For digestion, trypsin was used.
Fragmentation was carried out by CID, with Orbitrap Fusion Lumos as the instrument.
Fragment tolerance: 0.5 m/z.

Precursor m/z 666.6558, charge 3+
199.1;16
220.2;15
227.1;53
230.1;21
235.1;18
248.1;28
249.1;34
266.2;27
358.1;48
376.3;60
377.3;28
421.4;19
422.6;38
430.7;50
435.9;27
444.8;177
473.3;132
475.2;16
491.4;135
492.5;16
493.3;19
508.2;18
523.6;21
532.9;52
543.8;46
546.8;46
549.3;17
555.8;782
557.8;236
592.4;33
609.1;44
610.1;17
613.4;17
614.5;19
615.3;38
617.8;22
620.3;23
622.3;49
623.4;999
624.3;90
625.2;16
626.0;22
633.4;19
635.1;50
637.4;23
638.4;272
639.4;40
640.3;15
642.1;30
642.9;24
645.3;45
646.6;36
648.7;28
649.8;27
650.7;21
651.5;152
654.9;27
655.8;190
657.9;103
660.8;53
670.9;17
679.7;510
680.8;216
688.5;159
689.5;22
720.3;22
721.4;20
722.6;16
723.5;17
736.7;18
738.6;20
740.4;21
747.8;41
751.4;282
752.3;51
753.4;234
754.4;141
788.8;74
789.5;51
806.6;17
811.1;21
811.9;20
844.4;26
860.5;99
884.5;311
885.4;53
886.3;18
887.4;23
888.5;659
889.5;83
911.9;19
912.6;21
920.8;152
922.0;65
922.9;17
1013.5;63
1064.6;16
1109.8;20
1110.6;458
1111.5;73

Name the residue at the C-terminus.
It is lysine (K).

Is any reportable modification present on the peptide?
Yes. To be listed: a TMT 6/10/11-plex tag on the N-terminus, formylation on S11 and a TMT 6/10/11-plex tag on K12.

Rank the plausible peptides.
1. [TMT6plex]-FMDQHPEMDFS[Formyl]K[TMT6plex] [90%]

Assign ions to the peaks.
623.4: b3 or b8(2+)
555.8: y7(2+)
888.5: b5
1110.6: y7
884.5: y5
751.4: b4
638.4: y3
557.8: b7(2+)
753.4: y4
444.8: b5(2+)
688.5: y9(2+)
491.4: y2
473.3: y2-18
860.5: a5
889.5: b5 M+1
1111.5: y7 M+1
1013.5: y6
376.3: y1
885.4: y5 M+1
752.3: b4 M+1
639.4: y3 M+1
492.5: y2 M+1

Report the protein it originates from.
Nuclear migration protein nudC (NUDC, Q9Y266), residues 316 to 327.